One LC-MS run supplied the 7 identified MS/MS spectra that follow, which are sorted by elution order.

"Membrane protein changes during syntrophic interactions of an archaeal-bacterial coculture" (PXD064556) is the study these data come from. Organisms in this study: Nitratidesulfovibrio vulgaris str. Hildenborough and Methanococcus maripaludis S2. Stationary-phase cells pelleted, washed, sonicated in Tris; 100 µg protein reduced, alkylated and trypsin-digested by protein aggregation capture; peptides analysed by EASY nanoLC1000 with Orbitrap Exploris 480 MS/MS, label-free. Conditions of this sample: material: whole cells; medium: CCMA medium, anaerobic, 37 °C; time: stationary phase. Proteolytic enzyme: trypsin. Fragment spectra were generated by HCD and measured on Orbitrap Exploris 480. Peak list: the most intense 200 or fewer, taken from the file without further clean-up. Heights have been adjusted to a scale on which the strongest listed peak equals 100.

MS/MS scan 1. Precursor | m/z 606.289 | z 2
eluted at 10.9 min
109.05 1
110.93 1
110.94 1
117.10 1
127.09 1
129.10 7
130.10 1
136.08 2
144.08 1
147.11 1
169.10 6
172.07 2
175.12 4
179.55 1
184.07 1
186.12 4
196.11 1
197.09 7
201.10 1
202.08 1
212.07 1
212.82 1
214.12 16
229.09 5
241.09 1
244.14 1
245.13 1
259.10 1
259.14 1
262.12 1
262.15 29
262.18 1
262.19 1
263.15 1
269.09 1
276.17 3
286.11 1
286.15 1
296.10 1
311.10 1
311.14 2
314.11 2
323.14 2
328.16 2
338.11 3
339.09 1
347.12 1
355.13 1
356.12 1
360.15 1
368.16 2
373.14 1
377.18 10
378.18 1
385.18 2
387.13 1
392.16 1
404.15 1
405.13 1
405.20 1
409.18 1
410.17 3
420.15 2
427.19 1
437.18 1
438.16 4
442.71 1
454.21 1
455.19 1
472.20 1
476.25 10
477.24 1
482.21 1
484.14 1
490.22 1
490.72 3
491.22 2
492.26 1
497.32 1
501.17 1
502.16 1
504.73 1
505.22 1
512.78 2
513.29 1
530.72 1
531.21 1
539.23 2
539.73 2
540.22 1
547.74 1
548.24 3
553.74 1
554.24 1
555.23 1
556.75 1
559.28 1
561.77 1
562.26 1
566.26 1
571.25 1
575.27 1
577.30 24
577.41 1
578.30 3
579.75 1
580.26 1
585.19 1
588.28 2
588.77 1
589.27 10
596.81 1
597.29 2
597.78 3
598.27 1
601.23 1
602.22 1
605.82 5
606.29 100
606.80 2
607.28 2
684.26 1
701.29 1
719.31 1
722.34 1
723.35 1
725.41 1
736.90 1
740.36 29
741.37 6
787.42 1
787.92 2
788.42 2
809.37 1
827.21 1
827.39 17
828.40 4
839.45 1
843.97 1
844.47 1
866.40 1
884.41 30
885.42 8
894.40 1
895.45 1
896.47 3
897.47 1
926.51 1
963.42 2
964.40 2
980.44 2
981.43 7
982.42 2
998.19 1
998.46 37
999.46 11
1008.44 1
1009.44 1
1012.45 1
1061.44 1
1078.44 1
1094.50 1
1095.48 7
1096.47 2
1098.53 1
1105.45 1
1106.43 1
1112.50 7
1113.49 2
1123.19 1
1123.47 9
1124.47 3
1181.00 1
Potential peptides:
  VNNGSYTVDSR	high, 99%
PTMs: none | Chemical formula: C49H78N16O20 | Backbone bonds with an ion: 10 of 10
Peak labels: 136.08 imm. Y; 144.08 internal NG-CO; 172.07 internal NG; 175.12 y1; 186.12 a2; 196.11 b2-H2O; 197.09 b2-NH3; 201.10 internal NN-CO; 214.12 b2; 229.09 internal NN; 241.09 internal NGS-H2O; 244.14 y2-H2O; 245.13 y2-NH3; 259.10 internal NGS; 262.15 y2; 263.15 y2 isotope; 286.11 internal NNG; 311.14 b3-NH3; 328.16 b3; 360.15 y3-NH3; 368.16 b4-NH3; 377.18 y3; 378.18 y3 isotope; 385.18 b4; 405.20 y7-H2O^2+; 442.71 y8^2+; 454.21 b5-H2O; 455.19 b5-NH3; 476.25 y4; 490.72 y9-H2O^2+; 491.22 y9-NH3^2+; 548.24 y10-NH3^2+; 556.75 y10^2+; 559.28 y5-H2O; 577.30 y5; 578.30 y5 isotope; 597.78 precursor-NH3^2+; 606.29 precursor^2+; 740.36 y6; 741.37 y6 isotope; 809.37 y7-H2O; 827.39 y7; 828.40 y7 isotope; 866.40 y8-H2O; 884.41 y8; 885.42 y8 isotope; 981.43 y9-NH3; 998.46 y9; 999.46 y9 isotope; 1094.50 y10-H2O; 1095.48 y10-NH3; 1096.47 y10-NH3 isotope; 1112.50 y10; 1113.49 y10 isotope

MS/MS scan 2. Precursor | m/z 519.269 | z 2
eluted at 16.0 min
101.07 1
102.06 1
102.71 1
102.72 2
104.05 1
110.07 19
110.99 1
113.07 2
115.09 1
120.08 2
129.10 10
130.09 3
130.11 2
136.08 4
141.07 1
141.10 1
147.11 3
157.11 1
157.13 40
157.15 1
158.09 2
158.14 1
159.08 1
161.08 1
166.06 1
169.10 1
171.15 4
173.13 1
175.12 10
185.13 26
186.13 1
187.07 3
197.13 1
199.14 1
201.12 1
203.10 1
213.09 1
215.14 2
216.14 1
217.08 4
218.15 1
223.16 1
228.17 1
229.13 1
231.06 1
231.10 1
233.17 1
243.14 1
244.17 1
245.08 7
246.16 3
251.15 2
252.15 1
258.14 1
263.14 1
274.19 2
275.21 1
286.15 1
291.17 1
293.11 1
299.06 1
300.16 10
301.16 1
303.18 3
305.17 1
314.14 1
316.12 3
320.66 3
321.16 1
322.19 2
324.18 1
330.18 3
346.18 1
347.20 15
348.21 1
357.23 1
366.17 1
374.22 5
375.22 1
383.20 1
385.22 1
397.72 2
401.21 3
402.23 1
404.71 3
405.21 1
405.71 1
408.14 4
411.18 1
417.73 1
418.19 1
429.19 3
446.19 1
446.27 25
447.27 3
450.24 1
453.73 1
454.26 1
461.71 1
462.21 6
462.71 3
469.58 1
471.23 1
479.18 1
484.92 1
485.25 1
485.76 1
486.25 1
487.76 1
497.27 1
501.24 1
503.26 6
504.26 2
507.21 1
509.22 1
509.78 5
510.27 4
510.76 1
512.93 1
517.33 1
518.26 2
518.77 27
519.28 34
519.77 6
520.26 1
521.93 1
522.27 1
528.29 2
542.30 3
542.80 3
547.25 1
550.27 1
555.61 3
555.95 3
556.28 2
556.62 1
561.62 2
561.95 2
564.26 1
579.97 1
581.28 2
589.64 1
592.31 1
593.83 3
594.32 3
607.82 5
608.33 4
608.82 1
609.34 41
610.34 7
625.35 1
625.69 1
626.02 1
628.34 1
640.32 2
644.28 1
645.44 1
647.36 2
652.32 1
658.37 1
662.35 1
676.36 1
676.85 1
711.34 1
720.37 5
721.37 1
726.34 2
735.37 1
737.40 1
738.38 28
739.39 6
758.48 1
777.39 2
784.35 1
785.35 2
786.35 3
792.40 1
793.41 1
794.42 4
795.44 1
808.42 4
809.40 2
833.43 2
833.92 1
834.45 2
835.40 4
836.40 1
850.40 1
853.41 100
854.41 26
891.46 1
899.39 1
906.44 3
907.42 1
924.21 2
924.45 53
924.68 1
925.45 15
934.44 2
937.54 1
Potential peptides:
  LADEYVTAR	high, 99%
PTMs: none | Chemical formula: C45H72N12O16 | Backbone bonds with an ion: 8 of 8
Peak labels: 102.06 imm. E; 136.08 imm. Y; 157.11 y1-H2O; 157.13 a2; 158.09 y1-NH3; 158.14 a2 isotope; 159.08 internal AD-CO; 173.13 internal VT-CO; 175.12 y1; 185.13 b2; 187.07 internal AD; 201.12 internal VT; 217.08 internal DE-CO; 245.08 internal DE; 246.16 y2; 263.14 internal YV; 293.11 internal EY; 300.16 b3; 301.16 b3 isotope; 305.17 y5^2+; 316.12 internal ADE; 330.18 y3-NH3; 347.20 y3; 348.21 y3 isotope; 408.14 internal DEY; 446.27 y4; 479.18 internal ADEY; 507.21 internal DEYV; 510.27 precursor-H2O^2+; 510.76 precursor-NH3^2+; 592.31 y5-NH3; 609.34 y5; 610.34 y5 isotope; 720.37 y6-H2O; 721.37 y6-H2O isotope; 738.38 y6; 739.39 y6 isotope; 835.40 y7-H2O; 836.40 y7-H2O isotope; 853.41 y7; 854.41 y7 isotope; 906.44 y8-H2O; 907.42 y8-NH3; 924.45 y8; 925.45 y8 isotope
Looks chimeric with: ARTALDRDALMHTETVPAHEAAGR/5 at m/z 518.67, with 303.18 y3; 374.22 y4; 503.26 y5; 640.32 y6

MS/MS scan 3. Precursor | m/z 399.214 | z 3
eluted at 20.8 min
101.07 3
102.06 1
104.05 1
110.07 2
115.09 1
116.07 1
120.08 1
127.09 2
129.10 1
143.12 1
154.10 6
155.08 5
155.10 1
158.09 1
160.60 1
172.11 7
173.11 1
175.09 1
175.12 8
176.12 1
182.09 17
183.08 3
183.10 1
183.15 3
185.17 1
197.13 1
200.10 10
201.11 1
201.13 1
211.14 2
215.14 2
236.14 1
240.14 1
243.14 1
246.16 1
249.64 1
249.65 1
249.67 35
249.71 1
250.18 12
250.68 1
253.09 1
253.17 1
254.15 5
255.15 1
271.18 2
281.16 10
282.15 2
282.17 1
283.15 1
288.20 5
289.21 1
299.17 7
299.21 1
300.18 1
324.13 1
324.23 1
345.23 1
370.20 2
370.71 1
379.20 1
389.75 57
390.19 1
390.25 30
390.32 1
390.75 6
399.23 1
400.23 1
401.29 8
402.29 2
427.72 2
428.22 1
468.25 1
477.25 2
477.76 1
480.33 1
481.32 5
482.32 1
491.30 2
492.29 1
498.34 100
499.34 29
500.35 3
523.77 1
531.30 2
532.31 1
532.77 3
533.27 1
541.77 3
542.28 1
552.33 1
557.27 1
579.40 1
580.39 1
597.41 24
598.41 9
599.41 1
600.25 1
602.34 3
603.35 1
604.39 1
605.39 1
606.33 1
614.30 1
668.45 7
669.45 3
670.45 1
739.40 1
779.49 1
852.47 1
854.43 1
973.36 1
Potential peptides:
  LEVDHAWVAR	fairly high, 90%
PTMs: none | Chemical formula: C54H82N16O15 | Backbone bonds with an ion: 9 of 9
Peak labels: 102.06 imm. E; 110.07 imm. H; 158.09 y1-NH3; 175.12 y1; 176.12 y1 isotope; 215.14 a2; 243.14 b2; 246.16 y2; 345.23 y3; 370.20 y6^2+; 427.72 y7^2+; 428.22 y7^2+ isotope; 468.25 y8-H2O^2+; 477.25 y8^2+; 477.76 y8^2+ isotope; 531.30 y4; 532.31 y4 isotope; 532.77 y9-H2O^2+; 533.27 y9-H2O^2+ isotope; 541.77 y9^2+; 542.28 y9^2+ isotope; 602.34 y5; 603.35 y5 isotope; 739.40 y6; 854.43 y7
Looks chimeric with: QAVPLLR/2 at m/z 398.76, with 200.10 b2; 288.20 y2; 299.17 b3; 401.29 y3; 498.34 y4; 597.41 y5; 668.45 y6

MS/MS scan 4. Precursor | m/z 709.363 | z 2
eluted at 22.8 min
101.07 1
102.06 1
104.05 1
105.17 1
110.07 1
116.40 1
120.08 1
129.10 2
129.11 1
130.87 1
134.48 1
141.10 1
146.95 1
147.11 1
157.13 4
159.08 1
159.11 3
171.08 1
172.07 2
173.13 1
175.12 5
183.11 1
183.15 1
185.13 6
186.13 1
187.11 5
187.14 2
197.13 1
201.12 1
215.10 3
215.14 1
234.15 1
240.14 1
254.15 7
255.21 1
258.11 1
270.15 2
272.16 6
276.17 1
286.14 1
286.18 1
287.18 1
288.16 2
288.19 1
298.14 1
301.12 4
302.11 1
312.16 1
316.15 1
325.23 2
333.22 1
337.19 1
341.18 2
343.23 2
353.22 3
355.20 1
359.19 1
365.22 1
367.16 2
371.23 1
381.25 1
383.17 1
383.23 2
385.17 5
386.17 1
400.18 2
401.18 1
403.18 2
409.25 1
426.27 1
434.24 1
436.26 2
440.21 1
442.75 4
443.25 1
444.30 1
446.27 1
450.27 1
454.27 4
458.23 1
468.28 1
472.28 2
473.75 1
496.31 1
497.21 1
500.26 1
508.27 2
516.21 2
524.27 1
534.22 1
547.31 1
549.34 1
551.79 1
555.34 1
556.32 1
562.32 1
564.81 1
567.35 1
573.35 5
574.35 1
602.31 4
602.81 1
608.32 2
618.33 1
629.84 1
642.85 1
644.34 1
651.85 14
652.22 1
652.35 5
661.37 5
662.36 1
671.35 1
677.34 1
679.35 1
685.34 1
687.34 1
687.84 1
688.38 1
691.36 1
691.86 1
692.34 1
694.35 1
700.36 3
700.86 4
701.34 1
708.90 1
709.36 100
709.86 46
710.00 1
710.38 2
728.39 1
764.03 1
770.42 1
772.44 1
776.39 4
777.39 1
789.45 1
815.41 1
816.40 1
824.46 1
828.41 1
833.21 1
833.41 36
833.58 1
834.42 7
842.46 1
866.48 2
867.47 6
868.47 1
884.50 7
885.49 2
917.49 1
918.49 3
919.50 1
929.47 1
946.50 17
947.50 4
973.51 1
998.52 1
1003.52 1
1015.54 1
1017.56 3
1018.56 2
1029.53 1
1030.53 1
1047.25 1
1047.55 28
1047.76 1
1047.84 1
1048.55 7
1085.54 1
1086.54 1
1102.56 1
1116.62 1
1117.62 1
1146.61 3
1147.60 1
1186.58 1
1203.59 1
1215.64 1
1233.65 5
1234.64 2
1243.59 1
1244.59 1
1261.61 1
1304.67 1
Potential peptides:
  DVTSMPVDELRR	high, 99%
PTMs: none | Chemical formula: C58H100N18O21S | Backbone bonds with an ion: 9 of 11
Peak labels: 102.06 imm. E; 104.05 imm. M; 129.11 imm. R; 175.12 y1; 187.11 a2; 215.10 b2; 288.16 a3; 298.14 b3-H2O; 312.16 internal PVD; 316.15 b3; 385.17 b4-H2O; 403.18 b4; 434.24 y7-NH3^2+; 442.75 y7^2+; 443.25 y7^2+ isotope; 444.30 y3; 508.27 y8^2+; 516.21 b5-H2O; 534.22 b5; 551.79 y9^2+; 555.34 y4-H2O; 556.32 y4-NH3; 573.35 y4; 574.35 y4 isotope; 602.31 y10^2+; 602.81 y10^2+ isotope; 642.85 y11-H2O^2+; 651.85 y11^2+; 652.35 y11^2+ isotope; 671.35 y5-NH3; 688.38 y5; 700.36 precursor-H2O^2+; 700.86 precursor-NH3^2+; 709.36 precursor^2+; 709.86 precursor^2+ isotope; 710.38 internal PVDELR; 770.42 y6-NH3; 866.48 y7-H2O; 867.47 y7-NH3; 868.47 y7-NH3 isotope; 884.50 y7; 885.49 y7 isotope; 998.52 y8-NH3; 1015.54 y8; 1085.54 y9-NH3; 1086.54 y9-NH3 isotope; 1102.56 y9; 1186.58 y10-NH3; 1243.59 b11; 1244.59 b11 isotope
Looks chimeric with: NGEVVEQVTGAVSK/2 at m/z 708.87, with 147.11 y1; 172.07 b2; 234.15 y2; 301.12 b3; 333.22 y3; 400.18 b4; 562.32 y6; 789.45 y8; 918.49 y9; 1017.56 y10; 1116.62 y11

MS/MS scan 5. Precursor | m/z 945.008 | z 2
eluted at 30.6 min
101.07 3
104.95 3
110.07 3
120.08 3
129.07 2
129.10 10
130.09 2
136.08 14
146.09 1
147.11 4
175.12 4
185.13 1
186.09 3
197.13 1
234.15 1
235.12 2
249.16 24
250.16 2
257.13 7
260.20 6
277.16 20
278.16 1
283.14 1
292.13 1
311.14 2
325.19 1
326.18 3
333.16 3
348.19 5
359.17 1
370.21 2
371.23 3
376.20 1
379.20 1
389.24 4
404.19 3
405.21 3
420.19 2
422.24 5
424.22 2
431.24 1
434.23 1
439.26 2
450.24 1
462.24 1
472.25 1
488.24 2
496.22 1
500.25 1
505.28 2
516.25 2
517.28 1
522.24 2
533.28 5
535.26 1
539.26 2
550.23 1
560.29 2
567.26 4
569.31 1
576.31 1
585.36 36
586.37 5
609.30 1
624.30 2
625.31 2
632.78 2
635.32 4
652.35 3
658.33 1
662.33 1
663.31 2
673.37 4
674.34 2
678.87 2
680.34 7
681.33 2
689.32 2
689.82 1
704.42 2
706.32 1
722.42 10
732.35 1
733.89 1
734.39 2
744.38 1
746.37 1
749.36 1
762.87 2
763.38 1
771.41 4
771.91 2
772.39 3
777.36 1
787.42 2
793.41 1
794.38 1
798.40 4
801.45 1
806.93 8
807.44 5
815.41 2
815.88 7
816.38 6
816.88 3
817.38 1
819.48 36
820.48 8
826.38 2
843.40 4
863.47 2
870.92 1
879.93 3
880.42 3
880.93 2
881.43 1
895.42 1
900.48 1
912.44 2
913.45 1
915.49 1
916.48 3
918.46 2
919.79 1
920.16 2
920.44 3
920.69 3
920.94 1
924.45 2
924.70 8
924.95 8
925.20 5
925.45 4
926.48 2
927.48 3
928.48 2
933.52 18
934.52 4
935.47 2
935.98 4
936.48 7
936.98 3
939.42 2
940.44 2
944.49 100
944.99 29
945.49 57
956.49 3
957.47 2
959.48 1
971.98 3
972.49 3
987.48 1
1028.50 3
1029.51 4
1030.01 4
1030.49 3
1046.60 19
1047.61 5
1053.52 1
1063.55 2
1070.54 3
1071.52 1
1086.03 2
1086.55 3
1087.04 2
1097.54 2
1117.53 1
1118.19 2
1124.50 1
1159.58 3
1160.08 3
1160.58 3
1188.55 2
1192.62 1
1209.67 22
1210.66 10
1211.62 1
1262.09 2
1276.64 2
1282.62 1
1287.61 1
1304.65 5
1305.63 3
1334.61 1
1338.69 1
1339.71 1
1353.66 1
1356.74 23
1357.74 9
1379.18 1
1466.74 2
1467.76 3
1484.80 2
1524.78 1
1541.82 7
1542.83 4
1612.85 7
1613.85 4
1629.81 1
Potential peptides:
  YLAGQFYLNPHPVELK	high, 99%
PTMs: none | Chemical formula: C91H133N21O23 | Backbone bonds with an ion: 14 of 15
Peak labels: 101.07 imm. Q; 110.07 imm. H; 120.08 imm. F; 129.07 internal AG; 129.10 y1-H2O; 130.09 y1-NH3; 136.08 imm. Y; 147.11 y1; 185.13 internal LA; 186.09 internal GQ; 197.13 internal PV; 235.12 internal PH; 249.16 a2; 250.16 a2 isotope; 257.13 internal AGQ; 260.20 y2; 277.16 b2; 278.16 b2 isotope; 283.14 internal FY-CO; 311.14 internal FY; 325.19 internal LNP; 333.16 internal GQF; 348.19 b3; 370.21 internal LAGQ; 371.23 y3-H2O; 389.24 y3; 404.19 internal AGQF; 405.21 b4; 424.22 internal FYL; 431.24 internal PHPV; 462.24 internal LNPH; 496.22 internal GQFY; 505.28 a5; 516.25 b5-NH3; 533.28 b5; 560.29 internal PHPVE; 585.36 y5; 586.37 y5 isotope; 652.35 a6; 662.33 b6-H2O; 663.31 b6-NH3; 673.37 internal PHPVEL; 678.87 y11^2+; 680.34 b6; 722.42 y6; 733.89 y12-H2O^2+; 734.39 y12-NH3^2+; 771.41 y13^2+; 771.91 y13^2+ isotope; 806.93 y14^2+; 807.44 y14^2+ isotope; 815.41 b14^2+; 819.48 y7; 820.48 y7 isotope; 826.38 b7-NH3; 843.40 b7; 863.47 y15^2+; 916.48 y8-NH3; 933.52 y8; 934.52 y8 isotope; 956.49 b8; 1046.60 y9; 1047.61 y9 isotope; 1053.52 b9-NH3; 1070.54 b9; 1209.67 y10; 1287.61 b11-NH3; 1304.65 b11; 1339.71 y11-NH3; 1356.74 y11; 1357.74 y11 isotope; 1467.76 y12-NH3; 1484.80 y12; 1541.82 y13; 1542.83 y13 isotope; 1612.85 y14; 1613.85 y14 isotope; 1629.81 b14

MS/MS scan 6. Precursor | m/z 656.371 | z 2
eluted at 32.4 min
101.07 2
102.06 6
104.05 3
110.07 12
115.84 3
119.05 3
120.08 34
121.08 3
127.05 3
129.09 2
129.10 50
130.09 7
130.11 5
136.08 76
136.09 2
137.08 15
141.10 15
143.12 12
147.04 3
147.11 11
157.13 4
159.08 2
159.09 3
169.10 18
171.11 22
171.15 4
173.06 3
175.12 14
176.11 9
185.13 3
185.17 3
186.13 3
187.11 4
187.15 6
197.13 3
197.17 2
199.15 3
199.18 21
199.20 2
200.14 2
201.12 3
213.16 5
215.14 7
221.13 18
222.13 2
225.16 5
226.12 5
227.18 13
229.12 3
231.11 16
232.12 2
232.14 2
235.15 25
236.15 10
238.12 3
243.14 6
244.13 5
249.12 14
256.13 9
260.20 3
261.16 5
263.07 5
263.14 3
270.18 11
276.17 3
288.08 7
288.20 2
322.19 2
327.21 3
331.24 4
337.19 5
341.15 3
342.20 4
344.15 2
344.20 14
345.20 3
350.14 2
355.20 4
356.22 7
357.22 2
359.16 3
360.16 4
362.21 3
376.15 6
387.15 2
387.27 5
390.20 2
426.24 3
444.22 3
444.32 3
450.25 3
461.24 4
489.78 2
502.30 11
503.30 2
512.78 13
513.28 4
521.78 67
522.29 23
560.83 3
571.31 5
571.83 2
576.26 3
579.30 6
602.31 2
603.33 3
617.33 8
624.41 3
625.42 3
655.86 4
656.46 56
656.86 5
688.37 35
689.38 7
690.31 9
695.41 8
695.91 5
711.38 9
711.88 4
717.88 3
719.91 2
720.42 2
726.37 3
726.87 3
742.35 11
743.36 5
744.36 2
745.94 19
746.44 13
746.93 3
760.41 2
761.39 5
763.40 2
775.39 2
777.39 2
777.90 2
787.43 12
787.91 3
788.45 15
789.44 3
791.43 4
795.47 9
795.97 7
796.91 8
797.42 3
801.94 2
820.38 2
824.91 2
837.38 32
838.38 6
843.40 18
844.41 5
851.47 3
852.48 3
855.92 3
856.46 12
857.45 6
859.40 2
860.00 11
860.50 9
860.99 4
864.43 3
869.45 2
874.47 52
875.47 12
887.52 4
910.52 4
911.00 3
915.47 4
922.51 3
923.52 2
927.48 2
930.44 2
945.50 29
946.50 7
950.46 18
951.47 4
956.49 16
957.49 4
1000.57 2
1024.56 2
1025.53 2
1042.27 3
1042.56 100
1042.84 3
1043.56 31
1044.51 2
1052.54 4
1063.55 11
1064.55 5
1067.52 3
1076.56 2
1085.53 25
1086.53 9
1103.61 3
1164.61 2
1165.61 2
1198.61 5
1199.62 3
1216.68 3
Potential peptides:
  GLVPASVADDLVR	high, 99%
PTMs: none | Chemical formula: C57H98N16O19 | Backbone bonds with an ion: 10 of 12
Peak labels: 143.12 a2; 171.11 b2; 175.12 y1; 238.12 internal PAS-H2O; 256.13 internal PAS; 270.18 b3; 344.15 internal DDL; 355.20 internal VPAS; 387.27 y3; 426.24 internal PASVA; 502.30 y4; 503.30 y4 isotope; 512.78 y10-H2O^2+; 513.28 y10-H2O^2+ isotope; 521.78 y10^2+; 522.29 y10^2+ isotope; 571.31 y11^2+; 617.33 y5; 688.37 y6; 695.41 b8; 787.43 y7; 856.46 y8-H2O; 874.47 y8; 875.47 y8 isotope; 945.50 y9; 946.50 y9 isotope; 1025.53 y10-NH3; 1042.56 y10; 1043.56 y10 isotope
Looks chimeric with: ILELTYEQFR/2 at m/z 656.35, with 227.18 b2; 322.19 y2; 356.22 b3; 450.25 y3; 742.35 y5; 843.40 y6; 956.49 y7; 1085.53 y8; 1198.61 y9

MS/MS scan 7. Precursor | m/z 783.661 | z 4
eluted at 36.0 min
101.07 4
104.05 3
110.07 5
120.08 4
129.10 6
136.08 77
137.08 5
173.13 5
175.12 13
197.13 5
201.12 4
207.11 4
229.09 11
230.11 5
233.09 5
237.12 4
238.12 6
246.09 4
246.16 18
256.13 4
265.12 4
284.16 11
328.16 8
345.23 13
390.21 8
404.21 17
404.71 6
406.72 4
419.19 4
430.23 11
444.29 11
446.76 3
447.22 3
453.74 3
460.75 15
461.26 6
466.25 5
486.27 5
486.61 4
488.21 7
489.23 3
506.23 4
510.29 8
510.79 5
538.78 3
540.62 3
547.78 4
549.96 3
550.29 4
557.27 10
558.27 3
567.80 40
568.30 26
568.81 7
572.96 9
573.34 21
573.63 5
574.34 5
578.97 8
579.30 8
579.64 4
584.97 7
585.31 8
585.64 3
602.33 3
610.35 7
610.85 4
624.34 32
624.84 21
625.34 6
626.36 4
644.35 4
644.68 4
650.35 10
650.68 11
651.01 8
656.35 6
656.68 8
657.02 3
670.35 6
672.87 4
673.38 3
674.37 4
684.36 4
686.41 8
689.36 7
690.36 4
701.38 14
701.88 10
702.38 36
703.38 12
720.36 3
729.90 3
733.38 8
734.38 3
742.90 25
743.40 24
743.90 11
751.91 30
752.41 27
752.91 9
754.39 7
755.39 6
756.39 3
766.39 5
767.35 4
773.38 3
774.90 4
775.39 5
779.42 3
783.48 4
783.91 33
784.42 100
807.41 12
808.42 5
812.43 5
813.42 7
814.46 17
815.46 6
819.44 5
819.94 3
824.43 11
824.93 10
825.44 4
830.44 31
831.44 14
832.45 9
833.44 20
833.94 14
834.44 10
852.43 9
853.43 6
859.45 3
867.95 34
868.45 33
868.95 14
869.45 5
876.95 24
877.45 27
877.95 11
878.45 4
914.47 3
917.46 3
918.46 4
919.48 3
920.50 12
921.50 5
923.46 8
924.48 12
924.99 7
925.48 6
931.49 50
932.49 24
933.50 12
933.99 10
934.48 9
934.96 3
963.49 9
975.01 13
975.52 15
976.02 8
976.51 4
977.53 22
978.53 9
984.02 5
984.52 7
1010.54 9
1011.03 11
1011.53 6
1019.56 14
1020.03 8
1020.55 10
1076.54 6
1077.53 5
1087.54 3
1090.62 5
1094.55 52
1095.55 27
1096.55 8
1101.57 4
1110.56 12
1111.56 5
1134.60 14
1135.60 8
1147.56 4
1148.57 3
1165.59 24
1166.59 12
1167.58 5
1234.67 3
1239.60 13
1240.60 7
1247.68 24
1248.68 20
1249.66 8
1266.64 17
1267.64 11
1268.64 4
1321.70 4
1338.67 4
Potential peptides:
  LDGRDIHIVDLPGTYSLTAYTQEEVVAR	high, 99%
PTMs: none | Chemical formula: C138H219N37O46 | Backbone bonds with an ion: 24 of 27
Peak labels: 101.07 imm. Q; 110.07 imm. H; 136.08 imm. Y; 137.08 imm. Y isotope; 175.12 y1; 201.12 a2; 230.11 internal TQ; 237.12 internal TY-CO; 238.12 internal PGT-H2O; 246.16 y2; 256.13 internal PGT; 265.12 internal TY; 345.23 y3; 404.21 b7^2+; 404.71 b7^2+ isotope; 406.72 y7-H2O^2+; 419.19 internal PGTY; 444.29 y4; 460.75 b8^2+; 461.26 b8^2+ isotope; 466.25 y8^2+; 506.23 internal PGTYS; 510.29 b9^2+; 510.79 b9^2+ isotope; 538.78 y9-H2O^2+; 547.78 y9^2+; 557.27 b5; 558.27 b5 isotope; 567.80 b10^2+; 568.30 b10^2+ isotope; 568.81 b10^2+ 2nd isotope; 573.34 y5; 574.34 y5 isotope; 584.97 b16^3+; 585.31 b16^3+ isotope; 585.64 b16^3+ 2nd isotope; 624.34 b11^2+; 624.84 b11^2+ isotope; 625.34 b11^2+ 2nd isotope; 656.35 b18^3+; 656.68 b18^3+ isotope; 657.02 b18^3+ 2nd isotope; 670.35 b6; 672.87 b12^2+; 673.38 b12^2+ isotope; 701.38 b13^2+; 701.88 b13^2+ isotope; 702.38 y6; 703.38 y6 isotope; 742.90 b14-H2O^2+; 743.40 b14-H2O^2+ isotope; 743.90 b14-H2O^2+ 2nd isotope; 751.91 b14^2+; 752.41 b14^2+ isotope; 752.91 b14^2+ 2nd isotope; 755.39 y27^4+; 779.42 a7; 807.41 b7; 808.42 b7 isotope; 812.43 y7-H2O; 813.42 y7-NH3; 824.43 b15-H2O^2+; 824.93 b15-H2O^2+ isotope; 825.44 b15-H2O^2+ 2nd isotope; 830.44 y7; 831.44 y7 isotope; 833.44 b15^2+; 833.94 b15^2+ isotope; 834.44 b15^2+ 2nd isotope; 867.95 b16-H2O^2+; 868.45 b16-H2O^2+ isotope; 868.95 b16-H2O^2+ 2nd isotope; 869.45 b16-H2O^2+ 3rd isotope; 876.95 b16^2+; 877.45 b16^2+ isotope; 877.95 b16^2+ 2nd isotope; 878.45 b16^2+ 3rd isotope; 920.50 b8; 921.50 b8 isotope; 931.49 y8; 932.49 y8 isotope; 933.50 y8 2nd isotope; 975.01 b18-H2O^2+; 975.52 b18-H2O^2+ isotope; 976.02 b18-H2O^2+ 2nd isotope; 976.51 b18-H2O^2+ 3rd isotope; 984.02 b18^2+; 984.52 b18^2+ isotope; 1010.54 b19-H2O^2+; 1011.03 b19-H2O^2+ isotope; 1011.53 b19-H2O^2+ 2nd isotope; 1076.54 y9-H2O; 1077.53 y9-NH3; 1094.55 y9; 1095.55 y9 isotope; 1096.55 y9 2nd isotope; 1134.60 b10; 1135.60 b10 isotope; 1165.59 y10; 1166.59 y10 isotope; 1167.58 y10 2nd isotope; 1247.68 b11; 1248.68 b11 isotope; 1266.64 y11; 1267.64 y11 isotope; 1268.64 y11 2nd isotope
Looks chimeric with: NNVEFMVADEASLK/2 at m/z 783.88, with 229.09 b2; 733.38 y7; 832.45 y8; 963.49 y9; 1110.56 y10; 1239.60 y11; 1338.67 y12